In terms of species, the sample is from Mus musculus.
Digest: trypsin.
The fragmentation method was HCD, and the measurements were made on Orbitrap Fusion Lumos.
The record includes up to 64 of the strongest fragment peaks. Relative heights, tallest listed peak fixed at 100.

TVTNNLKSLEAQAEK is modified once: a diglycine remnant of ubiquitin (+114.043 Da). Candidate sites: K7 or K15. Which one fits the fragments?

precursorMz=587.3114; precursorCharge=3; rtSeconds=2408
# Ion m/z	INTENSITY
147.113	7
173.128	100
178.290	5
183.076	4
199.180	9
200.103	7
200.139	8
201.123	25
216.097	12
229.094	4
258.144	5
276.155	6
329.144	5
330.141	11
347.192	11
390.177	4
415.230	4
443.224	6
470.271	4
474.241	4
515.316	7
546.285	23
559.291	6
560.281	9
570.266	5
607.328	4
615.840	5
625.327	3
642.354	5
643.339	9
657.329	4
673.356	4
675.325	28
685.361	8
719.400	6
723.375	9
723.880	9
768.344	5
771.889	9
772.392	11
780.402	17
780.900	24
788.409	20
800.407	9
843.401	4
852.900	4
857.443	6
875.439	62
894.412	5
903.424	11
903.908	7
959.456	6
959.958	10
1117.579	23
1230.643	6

The peptide is TVTNNLK(gg)SLEAQAEK, with the modification on K7. K7 accounts for y5 at 546.285, y6 at 675.325 and y8 at 875.439, which K15 cannot do.

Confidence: 0.99
Assignments: 173.128 -> a2; 875.439 -> y8; 675.325 -> y6; 201.123 -> b2; 780.900 -> y13++ M+1; 546.285 -> y5; 1117.579 -> y9; 788.409 -> y7; 780.402 -> y13++; 216.097 -> internal TN; 330.141 -> internal TNN; 347.192 -> y3; 772.392 -> y13-NH3++ M+1; 643.339 -> b6; 771.889 -> y13-NH3++; 200.103 -> internal AQ; 147.113 -> y1; 559.291 -> y9++; 857.443 -> y8-H2O; 443.224 -> internal TNNL; 276.155 -> y2; 258.144 -> y2-H2O; 615.840 -> y10++; 329.144 -> internal EAQ; 229.094 -> internal NN; 607.328 -> y10-NH3++; 470.271 -> internal NLK(gg); 625.327 -> b6-H2O